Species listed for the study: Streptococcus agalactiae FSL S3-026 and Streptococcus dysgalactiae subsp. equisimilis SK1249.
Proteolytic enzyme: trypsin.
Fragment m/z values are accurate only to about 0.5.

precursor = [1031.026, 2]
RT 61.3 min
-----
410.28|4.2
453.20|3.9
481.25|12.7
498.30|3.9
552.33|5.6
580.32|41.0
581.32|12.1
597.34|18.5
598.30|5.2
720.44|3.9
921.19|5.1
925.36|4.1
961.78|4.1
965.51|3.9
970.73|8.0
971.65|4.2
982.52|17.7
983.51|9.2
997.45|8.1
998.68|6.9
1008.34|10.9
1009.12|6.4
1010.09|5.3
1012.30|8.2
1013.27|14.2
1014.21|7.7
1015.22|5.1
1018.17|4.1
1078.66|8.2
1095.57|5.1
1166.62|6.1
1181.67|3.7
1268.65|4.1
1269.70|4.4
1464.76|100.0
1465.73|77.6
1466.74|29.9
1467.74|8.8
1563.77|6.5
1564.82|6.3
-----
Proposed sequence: ANAVAAVPVSAINYSEDELK
Reliability: 90%
Mods: none
Elemental formula: C90H145N23O32
Intensity explained: 61%
Bond coverage: 6 of 19
Residues the ladder does not order: A1-A6, P8-V9, A11-I12, N13-Y14, S15-K20
Peak identities:
- b5-NH3, 410.28
- b6-NH3, 481.25
- b6, 498.30
- b7-NH3, 580.32
- b7-NH3 isotope, 581.32
- b7, 597.34
- b7 isotope, 598.30
- y6, 720.44
- y8, 997.45
- y10, 1181.67
- y11, 1268.65
- y13, 1464.76
- y13 isotope, 1465.73
- y14, 1563.77
- y14 isotope, 1564.82